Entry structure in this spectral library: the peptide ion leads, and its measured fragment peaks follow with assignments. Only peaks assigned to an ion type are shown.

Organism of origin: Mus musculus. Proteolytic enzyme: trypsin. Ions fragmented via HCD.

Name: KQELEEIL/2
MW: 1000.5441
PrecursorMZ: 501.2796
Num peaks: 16
101.071 18 immonium Q
102.055 33 immonium E
132.102 100 y1
240.134 21 b2-NH3
245.186 21 y2
257.161 11 b2
354.165 9 internal ELE-H2O
368.193 10 b3-H2O
372.175 12 internal ELE
386.203 11 b3
499.287 20 b4
610.319 10 b5-H2O
628.330 30 b5
739.361 15 b6-H2O
757.371 69 b6
870.454 16 b7
Assignment confidence: confident, 99%

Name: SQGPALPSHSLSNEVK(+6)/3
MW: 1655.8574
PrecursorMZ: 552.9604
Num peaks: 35
102.055 5 immonium E
110.072 24 immonium H
127.087 18 internal GP-CO
135.122 22 y1-H2O
136.106 15 y1-NH3
141.102 9 internal PA-CO
153.133 28 y1
155.081 30 internal GP
169.097 33 internal PA
188.103 7 a2
198.087 9 b2-H2O
199.071 21 b2-NH3
216.098 85 b2
225.098 5 internal SH
226.118 100 internal GPA
252.201 30 y2
256.092 9 b3-NH3
273.119 19 b3
282.181 11 internal PAL
339.202 15 y6-H2O^2+
460.250 19 y8^2+
462.257 6 y13^3+
503.766 9 y9^2+
543.287 10 y10-H2O^2+
582.319 12 y5
608.835 18 y11^2+
692.879 9 y13^2+
695.402 10 y6
721.390 16 y14^2+
782.436 24 y7
919.494 9 y8
1006.525 9 y9
1085.567 7 y10-H2O
1086.558 7 y10-NH3
1103.577 85 y10
Assignment confidence: confident, 99%

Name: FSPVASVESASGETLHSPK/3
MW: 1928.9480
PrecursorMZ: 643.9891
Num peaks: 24
102.055 17 immonium E
110.072 36 immonium H
120.081 100 immonium F
129.102 21 y1-H2O
207.113 78 a2
235.107 37 b2
244.165 32 y2
268.165 30 internal PVA
331.197 35 y3
355.197 21 internal SPVA
468.255 16 y4
478.244 14 y9^2+
565.956 20 y17^3+
621.801 12 y12^2+
671.334 13 y13^2+
682.385 15 y6
714.853 21 y14^2+
750.369 55 y15^2+
848.431 15 y17^2+
868.450 25 y8
955.484 48 y9
1026.521 21 y10
1113.552 29 y11
1242.597 20 y12
Assignment confidence: confident, 99%

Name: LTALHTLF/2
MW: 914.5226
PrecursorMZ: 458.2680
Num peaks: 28
110.071 52 immonium H
120.081 64 immonium F
166.086 38 y1
187.144 100 a2
197.128 18 b2-H2O
215.139 69 b2
221.103 10 internal HT-H2O
223.155 5 internal LH-CO
239.113 26 internal HT
251.150 14 internal LH
268.165 6 b3-H2O
310.181 5 b6-H2O^2+
322.187 30 internal ALH
334.187 6 internal LHT-H2O
352.197 12 internal LHT
423.234 40 internal TALH
499.265 22 y4-H2O
508.323 6 a5
517.276 19 y4
518.311 16 b5-H2O
536.318 16 b5
612.348 4 y5-H2O
619.355 20 b6-H2O
637.366 15 b6
683.385 8 y6-H2O
701.396 8 y6
784.433 9 y7-H2O
802.445 12 y7
Assignment confidence: confident, 99%

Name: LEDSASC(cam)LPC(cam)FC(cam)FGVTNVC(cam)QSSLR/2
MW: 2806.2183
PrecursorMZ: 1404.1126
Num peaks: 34
120.081 14 immonium F
133.043 13 immonium C(cam)
175.119 46 y1
243.133 22 b2
248.069 20 internal SC(cam)
258.090 25 internal PC(cam)
288.202 14 y2
358.160 22 b3
361.153 19 internal SC(cam)L
375.234 30 y3
405.158 20 internal PC(cam)F
445.192 11 b4
462.265 36 y4
498.218 12 b5-H2O
516.227 20 b5
565.188 15 internal PC(cam)FC(cam)
585.248 14 b6-H2O
590.324 30 y5
603.262 13 b6
745.280 19 b7-H2O
750.355 100 y6
763.290 23 b7
849.428 24 y7
858.365 12 b8-H2O
876.377 17 b8
963.466 44 y8
966.432 23 y16^2+
1064.513 92 y9
1163.580 17 y10
1220.602 69 y11
1367.671 36 y12
1527.699 30 y13
1674.777 13 y14
1931.854 83 y16
Assignment confidence: confident, 99%